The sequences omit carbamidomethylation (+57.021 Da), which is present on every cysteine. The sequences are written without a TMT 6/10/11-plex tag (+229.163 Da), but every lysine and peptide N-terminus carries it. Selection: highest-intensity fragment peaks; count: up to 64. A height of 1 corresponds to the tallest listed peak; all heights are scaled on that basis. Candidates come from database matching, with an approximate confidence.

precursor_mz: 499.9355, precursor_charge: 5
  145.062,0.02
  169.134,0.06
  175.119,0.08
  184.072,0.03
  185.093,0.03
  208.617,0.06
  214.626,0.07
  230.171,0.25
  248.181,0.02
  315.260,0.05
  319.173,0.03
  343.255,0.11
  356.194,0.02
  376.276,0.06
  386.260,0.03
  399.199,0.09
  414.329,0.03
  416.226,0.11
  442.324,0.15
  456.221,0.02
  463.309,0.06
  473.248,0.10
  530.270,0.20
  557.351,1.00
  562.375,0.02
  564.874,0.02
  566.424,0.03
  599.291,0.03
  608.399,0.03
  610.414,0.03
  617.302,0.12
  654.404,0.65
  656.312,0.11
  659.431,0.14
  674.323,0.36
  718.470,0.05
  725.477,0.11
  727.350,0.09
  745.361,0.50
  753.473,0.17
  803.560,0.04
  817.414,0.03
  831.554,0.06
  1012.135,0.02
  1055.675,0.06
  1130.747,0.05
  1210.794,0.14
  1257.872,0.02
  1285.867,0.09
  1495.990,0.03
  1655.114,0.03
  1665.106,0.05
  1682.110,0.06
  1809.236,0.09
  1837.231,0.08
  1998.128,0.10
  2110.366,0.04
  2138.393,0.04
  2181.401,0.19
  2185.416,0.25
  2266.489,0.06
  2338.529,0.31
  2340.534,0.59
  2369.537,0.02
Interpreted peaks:
376.276,y1
463.309,y2
562.375,y3
659.431,y4
1210.794,y7
1665.106,y9
718.470,b2
831.554,b3
1285.867,b5
1837.231,b8
803.560,a3
1257.872,a5
1809.236,a8
230.171,whole tag
Putative peptide: MKLPKPPKPVSK, probable
Molecular formula: C103[13C]20H212N21[15N]5O24S | Monoisotopic mass: 2494.6411 Da | Mass error: -0.0 ppm | Explained intensity: 15% | Bond coverage: 7 of 11 | Source protein: HLA class II histocompatibility antigen gamma chain (CD74, P04233) | Residues: 95-106 | Species: Homo sapiens

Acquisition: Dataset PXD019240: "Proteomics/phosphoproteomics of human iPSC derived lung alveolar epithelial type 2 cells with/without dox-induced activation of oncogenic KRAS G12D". Derived from Homo sapiens. The sample: strain: iPSC line with NKX2-1 GFP and SFTPC tdTomato reporters; material: iPSC-derived alveolar epithelial type 2 cells; genotype: doxycycline-inducible KRAS G12D in AAVS1; extract: whole proteome; tmt mix: doxycycline vs vehicle. Enzyme used for proteolysis: trypsin. Data were collected on Q Exactive HF-X. Fragment m/z values are singly charged equivalents where a charge could be assigned, and as recorded otherwise.